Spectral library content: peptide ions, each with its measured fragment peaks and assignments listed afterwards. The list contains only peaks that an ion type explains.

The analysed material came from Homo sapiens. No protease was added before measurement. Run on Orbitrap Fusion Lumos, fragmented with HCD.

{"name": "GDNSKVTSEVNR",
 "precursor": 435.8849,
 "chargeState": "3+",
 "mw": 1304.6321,
 "data": [[145.061, 250, "a2"], [171.076, 118, "internal TS-18"], [173.056, 282, "b2"], [173.128, 81, "internal VT-28"], [175.119, 347, "y1"], [189.087, 127, "internal TS"], [201.124, 97, "internal VT"], [216.134, 216, "internal SK"], [217.082, 96, "internal SE"], [229.118, 130, "internal EV"], [272.135, 186, "y2-17"], [289.161, 390, "y2"], [374.130, 80, "b4"], [388.230, 767, "y3"], [457.756, 75, "y8-18^2"], [466.762, 170, "y8^2"], [499.259, 108, "y4-18"], [500.250, 82, "y4-17"], [502.226, 94, "b5"], [517.273, 449, "y4"], [558.789, 122, "y10-17^2"], [567.298, 234, "y10^2"], [583.282, 76, "b6-18"], [586.297, 132, "y5-18"], [601.295, 225, "b6"], [604.302, 872, "y5"], [687.339, 108, "y6-18"], [705.353, 999, "y6"], [771.367, 79, "b8-18"], [786.411, 99, "y7-18"], [804.419, 767, "y7"]]}
Estimated confidence: 0.99